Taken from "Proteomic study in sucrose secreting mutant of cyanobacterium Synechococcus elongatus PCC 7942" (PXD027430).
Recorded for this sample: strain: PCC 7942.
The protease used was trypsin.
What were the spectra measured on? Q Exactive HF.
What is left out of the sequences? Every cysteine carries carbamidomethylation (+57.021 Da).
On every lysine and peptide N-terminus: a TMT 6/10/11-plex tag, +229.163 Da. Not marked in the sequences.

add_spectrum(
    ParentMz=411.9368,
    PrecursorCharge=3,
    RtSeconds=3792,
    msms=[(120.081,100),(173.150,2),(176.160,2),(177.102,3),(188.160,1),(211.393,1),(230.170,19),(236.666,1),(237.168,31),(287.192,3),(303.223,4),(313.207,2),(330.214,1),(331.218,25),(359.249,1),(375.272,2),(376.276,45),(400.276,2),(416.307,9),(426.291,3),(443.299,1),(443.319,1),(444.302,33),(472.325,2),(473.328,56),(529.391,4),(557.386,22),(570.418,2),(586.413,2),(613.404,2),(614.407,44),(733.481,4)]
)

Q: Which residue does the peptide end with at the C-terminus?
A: Lysine, written K.

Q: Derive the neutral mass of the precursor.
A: First m/z − 1.00728, then × 3: 1232.789 Da.

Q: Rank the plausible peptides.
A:
* TILGFPK [almost certain]

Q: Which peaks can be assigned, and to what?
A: 120.081: F immonium, 230.170: tag ion, 237.168: y2++, 303.223: a1, 331.218: b1, 359.249: y1-NH3, 376.276: y1, 416.307: a2, 426.291: b2-H2O, 444.302: b2, 473.328: y2, 529.391: a3, 557.386: b3, 586.413: a4, 614.407: b4